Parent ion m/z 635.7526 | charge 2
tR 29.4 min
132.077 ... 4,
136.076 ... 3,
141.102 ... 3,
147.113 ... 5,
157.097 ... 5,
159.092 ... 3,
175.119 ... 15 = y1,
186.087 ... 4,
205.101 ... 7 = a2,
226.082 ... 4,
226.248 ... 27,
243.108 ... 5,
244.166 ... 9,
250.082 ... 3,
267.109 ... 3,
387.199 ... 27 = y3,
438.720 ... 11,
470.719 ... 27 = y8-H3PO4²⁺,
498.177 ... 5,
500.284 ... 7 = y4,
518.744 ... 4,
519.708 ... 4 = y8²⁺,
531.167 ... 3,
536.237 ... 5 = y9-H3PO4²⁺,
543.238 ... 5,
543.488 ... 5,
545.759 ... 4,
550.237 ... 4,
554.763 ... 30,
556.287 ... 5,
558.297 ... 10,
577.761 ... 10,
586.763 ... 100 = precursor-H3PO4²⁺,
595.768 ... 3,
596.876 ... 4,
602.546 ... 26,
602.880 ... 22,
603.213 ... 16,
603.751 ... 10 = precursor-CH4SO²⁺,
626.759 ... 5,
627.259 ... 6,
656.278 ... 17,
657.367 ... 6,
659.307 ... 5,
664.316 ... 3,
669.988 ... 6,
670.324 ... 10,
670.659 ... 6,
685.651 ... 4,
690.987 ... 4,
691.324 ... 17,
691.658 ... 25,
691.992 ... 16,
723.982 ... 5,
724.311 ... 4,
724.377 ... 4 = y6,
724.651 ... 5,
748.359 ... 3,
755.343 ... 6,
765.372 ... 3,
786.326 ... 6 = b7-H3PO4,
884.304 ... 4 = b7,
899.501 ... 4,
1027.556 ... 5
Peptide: TMS[Phospho]M[Oxidation]SHLPDR (prob. 0.80) or TMSM[Oxidation]S[Phospho]HLPDR (prob. 0.15)
Positional isomers that this scan does not fully resolve.

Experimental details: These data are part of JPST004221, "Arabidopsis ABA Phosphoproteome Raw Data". Biological source: Arabidopsis thaliana. Peptides were produced with trypsin as the protease. Note that the data were acquired on Q Exactive with HCD fragmentation.